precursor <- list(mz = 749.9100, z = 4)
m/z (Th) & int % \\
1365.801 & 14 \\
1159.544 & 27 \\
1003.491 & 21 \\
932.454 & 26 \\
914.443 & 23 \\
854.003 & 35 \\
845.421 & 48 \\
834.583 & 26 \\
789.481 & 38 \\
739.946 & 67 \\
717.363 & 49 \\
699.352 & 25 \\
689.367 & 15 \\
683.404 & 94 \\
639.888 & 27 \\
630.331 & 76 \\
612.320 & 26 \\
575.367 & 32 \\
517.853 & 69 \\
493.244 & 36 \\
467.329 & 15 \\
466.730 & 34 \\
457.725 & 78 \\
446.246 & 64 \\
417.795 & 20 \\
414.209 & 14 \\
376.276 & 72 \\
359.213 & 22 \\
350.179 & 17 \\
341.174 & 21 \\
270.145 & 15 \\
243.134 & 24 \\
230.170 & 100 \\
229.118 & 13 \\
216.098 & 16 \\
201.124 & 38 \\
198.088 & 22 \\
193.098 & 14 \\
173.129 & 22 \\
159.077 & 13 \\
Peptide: [+229.1629]-ESPSSQSASSLEVLSEDTVTK[+229.1629]K[+229.1629]
Probability correct: 0.90
Formula: C119[13C]12H221N28[15N]3O47 | Precursor mass error: -2.0 ppm | Share of listed intensity explained: 84% | From protein: Nascent polypeptide-associated complex subunit alpha, muscle-specific form (Naca, P70670) | Position in protein: 518-539 | Species: Mus musculus | Measured neutral mass: 2995.611 Da | Residues whose order the peaks leave open: P3-S4, S9-L11, T20-K21
Peaks accounted for:
int. SA: 159.077
int. SL-28: 173.129
int. SQ-18: 198.088
int. SL: 201.124
int. SQ: 216.098
int. EV: 229.118
tag ion: 230.170
int. LE: 243.134
b1: 359.213
y1: 376.276
y3^2: 417.795
b2: 446.246
y4^2: 467.329
y5^2: 517.853
y6^2: 575.367
b4-18: 612.320
b4: 630.331
y7^2: 639.888
y8^2: 683.404
a5: 689.367
b5-18: 699.352
b5: 717.363
y9^2: 739.946
y10^2: 789.481
y3: 834.583
b6: 845.421
y11^2: 854.003
b7-18: 914.443
b7: 932.454
b8: 1003.491
b10-18: 1159.544
y8: 1365.801

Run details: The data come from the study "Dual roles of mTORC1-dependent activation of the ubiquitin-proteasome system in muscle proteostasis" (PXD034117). The sample was sourced from Mus musculus. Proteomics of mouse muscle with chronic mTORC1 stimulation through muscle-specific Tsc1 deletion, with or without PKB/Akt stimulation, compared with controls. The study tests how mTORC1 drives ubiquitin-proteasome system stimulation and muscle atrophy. The sample: material: skeletal muscle. The sample was digested using trypsin. Instrument for these spectra: Q Exactive HF.